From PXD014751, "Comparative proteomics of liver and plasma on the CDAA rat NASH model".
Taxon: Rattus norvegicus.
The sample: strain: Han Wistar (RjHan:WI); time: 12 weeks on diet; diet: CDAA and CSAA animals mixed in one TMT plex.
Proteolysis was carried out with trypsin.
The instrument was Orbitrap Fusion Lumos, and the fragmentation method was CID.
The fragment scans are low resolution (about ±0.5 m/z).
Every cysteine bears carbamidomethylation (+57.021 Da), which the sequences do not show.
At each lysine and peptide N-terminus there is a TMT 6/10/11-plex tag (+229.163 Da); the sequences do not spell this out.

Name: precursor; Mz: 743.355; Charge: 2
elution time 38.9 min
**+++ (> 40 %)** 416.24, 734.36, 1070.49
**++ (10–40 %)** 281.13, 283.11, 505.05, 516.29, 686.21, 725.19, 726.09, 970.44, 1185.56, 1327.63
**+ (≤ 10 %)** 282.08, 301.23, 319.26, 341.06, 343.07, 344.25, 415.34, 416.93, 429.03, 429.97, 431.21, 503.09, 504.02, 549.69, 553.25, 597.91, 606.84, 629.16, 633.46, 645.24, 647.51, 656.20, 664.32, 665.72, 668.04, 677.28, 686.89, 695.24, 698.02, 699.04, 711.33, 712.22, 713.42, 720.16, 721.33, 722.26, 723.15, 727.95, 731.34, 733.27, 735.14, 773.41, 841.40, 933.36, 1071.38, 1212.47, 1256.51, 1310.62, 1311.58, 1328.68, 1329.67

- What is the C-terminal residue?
  Arginine, symbol R.

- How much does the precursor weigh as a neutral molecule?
  A neutral mass of 1484.695 Da follows from (m/z − 1.00728) × 2.

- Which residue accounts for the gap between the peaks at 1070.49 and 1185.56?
  The step is 115.07; aspartate (D) has residue mass 115.03 and matches it.

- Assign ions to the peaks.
  y8 = 1070.49 | b2 = 416.24 | p-H2O++ = 734.36 | b6 = 970.44 | y4 = 516.29 | y9 = 1185.56 | y7 = 933.36 | b3 = 553.25 | b8++ = 606.84 | y8 M+1 = 1071.38 | b9 = 1311.58 | b4-H2O = 695.24 | b8 = 1212.47 | b5 = 841.40 | y5 = 645.24 | b1 = 301.23 | y6 = 773.41

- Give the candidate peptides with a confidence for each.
  ADHCQEQNVR
Confidence in the match: secure

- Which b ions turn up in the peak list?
  b1, b2, b3, b5, b6, b8 and b9.

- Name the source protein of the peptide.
  Oxaloacetate tautomerase Fahd2a, mitochondrial (Fahd2a, B2RYW9), residues 116 to 125.

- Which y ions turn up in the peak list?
  y4, y5, y6, y7, y8 and y9.

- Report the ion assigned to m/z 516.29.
  The identity of the m/z 516.29 peak is y4: the last 4 residues (QNVR), charge 1+.